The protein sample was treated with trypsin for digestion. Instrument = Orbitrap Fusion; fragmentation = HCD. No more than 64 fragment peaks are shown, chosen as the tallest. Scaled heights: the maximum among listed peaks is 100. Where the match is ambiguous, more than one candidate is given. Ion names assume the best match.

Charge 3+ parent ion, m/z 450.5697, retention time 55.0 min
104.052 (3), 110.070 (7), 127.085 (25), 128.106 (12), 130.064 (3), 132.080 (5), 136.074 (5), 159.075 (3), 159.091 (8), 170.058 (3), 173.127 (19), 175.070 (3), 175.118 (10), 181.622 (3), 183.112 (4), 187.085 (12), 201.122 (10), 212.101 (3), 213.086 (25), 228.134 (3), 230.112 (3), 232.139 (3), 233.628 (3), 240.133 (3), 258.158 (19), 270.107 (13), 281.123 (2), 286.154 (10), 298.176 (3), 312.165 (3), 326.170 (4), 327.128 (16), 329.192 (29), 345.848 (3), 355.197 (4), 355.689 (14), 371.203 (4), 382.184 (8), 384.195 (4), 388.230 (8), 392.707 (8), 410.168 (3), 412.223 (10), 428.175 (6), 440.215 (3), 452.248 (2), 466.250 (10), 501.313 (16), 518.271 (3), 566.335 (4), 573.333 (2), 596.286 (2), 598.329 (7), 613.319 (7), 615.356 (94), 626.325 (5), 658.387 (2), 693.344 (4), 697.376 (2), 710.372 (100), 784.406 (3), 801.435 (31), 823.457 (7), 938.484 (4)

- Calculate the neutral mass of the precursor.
  The expression (m/z − 1.00728) × 3 evaluates to 1348.687 Da.

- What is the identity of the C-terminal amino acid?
  Arginine, i.e. R.

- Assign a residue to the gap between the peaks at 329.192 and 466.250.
  gap=137.058; residue=histidine (H); residue mass=137.059

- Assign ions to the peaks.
  175.118 = y1; 232.139 = y2; 329.192 = y3; 466.250 = y4; 233.628 = y4²⁺; 613.319 = y5; 710.372 = y6; 355.689 = y6²⁺; 823.457 = y7; 938.484 = y8; 518.271 = y9²⁺; 201.122 = b2; 412.223 = b5; 312.165 = y3-NH3; 596.286 = y5-NH3; 693.344 = y6-NH3; 183.112 = b2-H2O; 240.133 = b3-H2O; 173.127 = a2; 212.101 = internal GGP; 270.107 = internal GPD; 326.170 = internal PDI; 327.128 = internal GGPD; 382.184 = internal PFH; 110.070 = H immonium

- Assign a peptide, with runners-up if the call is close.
  VTGGPDIPFHPGR [99%]

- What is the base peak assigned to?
  That peak, m/z 710.372, is y6: the last 6 residues (PFHPGR), charge 1+.

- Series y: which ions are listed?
  y1, y2, y3, y4, y5, y6, y7, y8 and y9.

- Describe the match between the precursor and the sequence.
  The m/z calculates to 450.5702, so the error is -1.1 ppm.

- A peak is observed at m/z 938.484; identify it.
  The m/z 938.484 peak is y8, meaning the last 8 residues (DIPFHPGR), charge 1+.